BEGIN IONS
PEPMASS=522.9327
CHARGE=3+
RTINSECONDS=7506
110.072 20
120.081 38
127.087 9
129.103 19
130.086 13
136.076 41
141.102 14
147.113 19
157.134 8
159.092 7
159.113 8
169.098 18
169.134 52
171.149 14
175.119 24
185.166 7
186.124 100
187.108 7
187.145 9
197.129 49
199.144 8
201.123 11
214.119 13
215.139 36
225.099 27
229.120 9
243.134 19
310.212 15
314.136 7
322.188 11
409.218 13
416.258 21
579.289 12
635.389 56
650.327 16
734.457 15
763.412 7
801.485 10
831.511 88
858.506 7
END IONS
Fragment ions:
120.081: imm F
136.076: imm Y
171.149: a2
175.119: y1
199.144: b2
322.188: y2
579.289: y4
650.327: y5
763.412: y6
What it could be:
1. VVYEPSELAQEFR, confident
Modified residues: none
Intensity explained: 19%
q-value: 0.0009
Protein: NADH dehydrogenase [ubiquinone] iron-sulfur protein 3, mitochondrial (nuo-2, Q86NC2)
Protein positions: 216-228
Organism: Caenorhabditis elegans
Precursor neutral mass: 1565.776 Da

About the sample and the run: The study's record names Caenorhabditis elegans and Homo sapiens. Digestion protease: trypsin. Tandem mass spectra were obtained on Q Exactive HF by means of HCD fragmentation.